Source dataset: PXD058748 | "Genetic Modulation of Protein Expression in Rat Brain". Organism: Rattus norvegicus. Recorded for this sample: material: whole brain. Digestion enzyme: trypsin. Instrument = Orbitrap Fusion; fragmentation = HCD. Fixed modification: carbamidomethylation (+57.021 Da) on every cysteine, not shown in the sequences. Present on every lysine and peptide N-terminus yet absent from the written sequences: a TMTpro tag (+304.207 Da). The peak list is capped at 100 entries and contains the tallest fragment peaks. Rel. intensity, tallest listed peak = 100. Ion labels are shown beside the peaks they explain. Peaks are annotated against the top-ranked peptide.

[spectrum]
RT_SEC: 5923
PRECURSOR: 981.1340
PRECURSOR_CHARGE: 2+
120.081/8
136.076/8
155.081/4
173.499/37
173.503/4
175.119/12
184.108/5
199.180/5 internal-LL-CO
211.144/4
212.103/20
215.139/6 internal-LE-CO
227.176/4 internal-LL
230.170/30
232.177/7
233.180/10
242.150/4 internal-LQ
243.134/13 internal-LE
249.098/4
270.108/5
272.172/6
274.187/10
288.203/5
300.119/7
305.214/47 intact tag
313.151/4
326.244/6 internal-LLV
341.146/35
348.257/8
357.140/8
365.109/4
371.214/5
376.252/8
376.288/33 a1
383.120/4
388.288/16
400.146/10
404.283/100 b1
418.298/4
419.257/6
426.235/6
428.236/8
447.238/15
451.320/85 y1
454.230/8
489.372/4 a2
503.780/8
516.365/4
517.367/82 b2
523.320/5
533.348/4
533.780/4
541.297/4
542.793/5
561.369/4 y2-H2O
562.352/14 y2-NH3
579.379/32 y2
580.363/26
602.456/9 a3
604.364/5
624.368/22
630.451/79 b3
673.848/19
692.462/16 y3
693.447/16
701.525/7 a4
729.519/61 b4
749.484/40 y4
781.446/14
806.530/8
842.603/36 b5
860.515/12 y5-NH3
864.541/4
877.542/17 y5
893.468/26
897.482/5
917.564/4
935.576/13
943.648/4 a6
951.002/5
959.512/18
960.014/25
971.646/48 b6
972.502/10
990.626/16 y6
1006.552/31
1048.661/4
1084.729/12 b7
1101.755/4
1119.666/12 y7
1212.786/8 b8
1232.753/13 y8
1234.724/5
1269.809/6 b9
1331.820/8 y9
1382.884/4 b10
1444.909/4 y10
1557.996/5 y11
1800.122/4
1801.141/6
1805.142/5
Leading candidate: VLLVLELQGLQK
Reliability: 99%
Mods: only the fixed ones
Monoisotopic mass: 1960.2582 Da
Mass error: -2.4 ppm
Backbone bonds with an ion: 11 of 11
Source protein: Glucosidase II alpha subunit (Ganab, D3ZAN3)
Species: Rattus norvegicus